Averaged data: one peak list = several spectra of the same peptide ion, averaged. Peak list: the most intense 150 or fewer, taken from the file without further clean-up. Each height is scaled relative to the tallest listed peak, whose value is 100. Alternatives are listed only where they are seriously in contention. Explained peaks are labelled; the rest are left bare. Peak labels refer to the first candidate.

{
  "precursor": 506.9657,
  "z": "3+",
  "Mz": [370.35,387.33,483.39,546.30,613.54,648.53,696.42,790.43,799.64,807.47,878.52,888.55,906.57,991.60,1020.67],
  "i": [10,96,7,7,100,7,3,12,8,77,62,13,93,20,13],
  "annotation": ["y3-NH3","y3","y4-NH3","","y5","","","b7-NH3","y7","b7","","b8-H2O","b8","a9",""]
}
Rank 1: MFLRGDSVIIVLR (90%)
Monoisotopic mass: 1517.8752 Da
Residues whose order the peaks leave open: M1-D6, V11-R13

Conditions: Species sampled: Zea mays. Fragmentation was carried out by HCD. MS2 resolution: low (0.5 m/z tolerance).